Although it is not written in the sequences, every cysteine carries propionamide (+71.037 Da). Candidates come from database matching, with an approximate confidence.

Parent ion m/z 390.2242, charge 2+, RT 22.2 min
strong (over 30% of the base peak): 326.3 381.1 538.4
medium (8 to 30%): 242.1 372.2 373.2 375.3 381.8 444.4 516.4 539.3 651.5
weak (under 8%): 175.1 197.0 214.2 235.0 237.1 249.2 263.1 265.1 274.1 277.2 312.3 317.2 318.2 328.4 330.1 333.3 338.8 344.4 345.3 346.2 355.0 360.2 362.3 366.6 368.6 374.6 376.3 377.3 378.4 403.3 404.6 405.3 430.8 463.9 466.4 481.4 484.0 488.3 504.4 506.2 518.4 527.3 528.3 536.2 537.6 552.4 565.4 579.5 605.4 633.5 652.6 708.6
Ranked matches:
* AGIYTVR	0.99
Modified residues: none
Calculated mass: 778.4337 Da
Precursor error: +0.1 ppm
Precursor neutral mass: 778.434 Da
Fragment annotation: {"538.4": "y4", "381.1": "prec-H2O++", "326.3": "y5++", "375.3": "y3", "539.3": "y4 M+1", "242.1": "b3", "651.5": "y5", "405.3": "b4", "376.3": "y3 M+1", "175.1": "y1", "488.3": "b5-H2O", "652.6": "y5 M+1", "633.5": "y5-H2O", "214.2": "a3", "605.4": "b6"}

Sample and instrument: Experimental condition: run type: fraction series; organism: Methanosaeta and Candidatus Velamenicoccus archaeovorus (enrichment culture); material: cells; medium: methanogenic medium with limonene as carbon source; fraction: gel slice 01. The enzyme used for digestion was trypsin. Mass spectrometer LTQ Orbitrap Velos, fragmentation CID. Fragment masses are of low resolution, good to about 0.5 m/z.